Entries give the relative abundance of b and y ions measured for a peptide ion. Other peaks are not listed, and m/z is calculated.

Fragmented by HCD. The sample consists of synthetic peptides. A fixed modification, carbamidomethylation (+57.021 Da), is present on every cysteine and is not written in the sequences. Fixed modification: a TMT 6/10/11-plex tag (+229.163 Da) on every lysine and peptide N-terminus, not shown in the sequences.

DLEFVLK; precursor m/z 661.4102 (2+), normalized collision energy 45
345.197	100 b1+
376.276	49 y1+
458.281	26 b2+
489.360	35 y2+
587.324	80 b3+
588.428	12 y3+
734.392	51 b4+
735.497	7 y4+
833.461	21 b5+
864.539	2 y5+
946.545	6 b6+
977.623	4 y6+

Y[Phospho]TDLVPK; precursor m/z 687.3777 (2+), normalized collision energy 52
376.276	28 y1+
473.200	22 b1+
473.328	53 y2+
572.397	2 y3+
574.248	7 b2+
689.274	100 b3+
802.359	8 b4+

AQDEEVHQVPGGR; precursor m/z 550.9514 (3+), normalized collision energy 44
175.119	17 y1+
193.611	3 y4++
232.140	2 y2+
289.162	5 y3+
301.207	14 b1+
375.704	18 y7++
386.215	100 y4+
429.266	14 b2+
485.283	40 y5+
519.756	10 b7++
544.293	42 b3+
583.786	6 b8++
613.342	35 y6+
673.335	28 b4+
750.401	13 y7+
802.378	58 b5+
849.469	2 y8+
901.446	24 b6+
1038.505	1 b7+

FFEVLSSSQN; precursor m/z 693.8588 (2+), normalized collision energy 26
133.061	8 y1+
261.119	23 y2+
348.151	13 y3+
435.183	7 y4+
522.215	9 y5+
653.350	24 b3+
752.418	80 b4+
865.502	100 b5+
952.534	68 b6+
1039.566	30 b7+
1126.598	28 b8+
1254.657	5 b9+

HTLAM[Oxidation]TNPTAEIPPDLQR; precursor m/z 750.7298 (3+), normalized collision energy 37
175.119	20 y1+
234.642	1 b2++
291.184	5 b3++
303.178	2 y2+
314.674	3 y5++
326.703	19 b4++
363.201	15 y6++
367.229	11 b1+
400.220	14 b5++
416.262	30 y3+
450.744	5 b6++
468.277	13 b2+
507.766	19 b7++
531.289	7 y4+
556.292	2 b8++
581.361	19 b3+
606.816	3 b9++
628.341	15 y5+
652.398	29 b4+
725.394	100 y6+
799.433	9 b5+
838.478	14 y7+
900.481	5 b6+
967.521	10 y8+
1014.524	16 b7+
1038.558	12 y9+
1139.605	4 y10+
1236.658	9 y11+

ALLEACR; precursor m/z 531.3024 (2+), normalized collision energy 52
175.119	72 y1+
301.207	92 b1+
335.150	9 y2+
406.187	28 y3+
414.291	100 b2+
527.375	41 b3+
535.229	5 y4+
648.313	4 y5+
656.418	22 b4+
727.455	1 b5+
761.397	2 y6+

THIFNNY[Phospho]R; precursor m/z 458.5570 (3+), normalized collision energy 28
175.119	3 y1+
234.642	17 b2++
291.184	20 b3++
323.621	1 y4++
331.218	4 b1+
364.718	8 b4++
397.155	9 y5++
418.149	3 y2+
421.740	5 b5++
453.697	7 y6++
468.277	100 b2+
478.761	2 b6++
532.192	10 y3+
581.361	13 b3+
600.276	1 b7++
646.234	36 y4+
793.303	38 y5+
906.387	2 y6+

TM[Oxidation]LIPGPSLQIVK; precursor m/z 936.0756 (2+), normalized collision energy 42
331.218	68 b1+
376.276	100 y1+
475.344	64 y2+
478.253	76 b2+
584.369	5 y9++
588.428	36 y3+
591.337	61 b3+
704.421	25 b4+
716.487	19 y4+
829.571	8 y5+
858.496	3 b6+
916.603	3 y6+
1013.656	12 y7+
1070.677	8 y8+
1167.730	39 y9+

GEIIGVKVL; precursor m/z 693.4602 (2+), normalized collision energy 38
231.170	5 y2+
287.192	15 b1+
416.234	70 b2+
529.318	66 b3+
578.379	100 b7++
588.428	39 y3+
627.913	60 b8++
642.402	53 b4+
687.497	13 y4+
699.424	41 b5+
744.518	61 y5+
798.492	35 b6+
857.602	33 y6+
970.686	16 y7+
1099.729	7 y8+

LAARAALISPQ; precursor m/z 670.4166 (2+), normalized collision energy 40
147.076	31 y1+
244.129	100 y2+
331.161	16 y3+
343.254	13 b1+
356.737	3 b5++
392.256	14 b6++
414.291	10 b2+
448.798	29 b7++
485.328	7 b3+
505.340	15 b8++
548.856	17 b9++
597.382	4 b10++
641.430	4 b4+
712.467	3 b5+
783.504	5 b6+
896.588	16 b7+
926.542	2 y9+
997.579	7 y10+
1009.672	7 b8+
1096.704	6 b9+

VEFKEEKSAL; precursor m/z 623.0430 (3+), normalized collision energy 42
132.102	4 y1+
203.139	3 y2+
329.239	100 b1+
458.281	92 b2+
481.807	14 b4++
546.329	42 b5++
605.350	23 b3+
610.850	32 b6++
631.890	12 y7++
647.429	37 y4+
705.424	26 y8++
769.945	40 y9++
776.472	42 y5+
832.995	2 b8++
905.514	28 y6+
962.608	3 b4+
1091.650	4 b5+
1220.693	5 b6+
1538.883	4 y9+